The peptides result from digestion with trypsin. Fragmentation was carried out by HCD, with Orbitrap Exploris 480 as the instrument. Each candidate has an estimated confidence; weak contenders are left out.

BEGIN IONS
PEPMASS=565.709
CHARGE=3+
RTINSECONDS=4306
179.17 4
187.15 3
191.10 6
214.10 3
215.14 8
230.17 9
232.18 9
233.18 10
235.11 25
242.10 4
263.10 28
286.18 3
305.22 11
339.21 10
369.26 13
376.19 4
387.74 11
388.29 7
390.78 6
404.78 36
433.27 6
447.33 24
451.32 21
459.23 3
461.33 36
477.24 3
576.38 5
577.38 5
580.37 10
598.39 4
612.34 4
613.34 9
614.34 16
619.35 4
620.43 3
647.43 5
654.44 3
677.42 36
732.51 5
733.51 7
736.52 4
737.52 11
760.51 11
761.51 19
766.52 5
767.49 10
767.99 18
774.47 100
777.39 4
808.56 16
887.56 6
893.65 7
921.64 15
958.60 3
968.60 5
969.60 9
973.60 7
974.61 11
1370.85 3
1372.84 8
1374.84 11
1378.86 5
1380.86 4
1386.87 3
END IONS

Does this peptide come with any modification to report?
Yes, the peptide carries a TMTpro tag on the N-terminus, a TMTpro tag on K1 and a TMTpro tag on K7.

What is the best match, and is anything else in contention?
(tmtpro)-K(tmtpro)ALPPEK(tmtpro) (high)

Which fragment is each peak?
- intact tag, 305.22
- y3++, 339.21
- b1++, 369.26
- y4++, 387.74
- b2++, 404.78
- y1, 451.32
- b3++, 461.33
- y2, 580.37
- y3, 677.42
- b1, 737.52
- y4, 774.47
- b2, 808.56
- y5, 887.56
- a3, 893.65
- b3, 921.64
- y6, 958.60

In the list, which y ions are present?
y1, y2, y3, y4, y5 and y6.

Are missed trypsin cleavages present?
It contains 1, located after K1.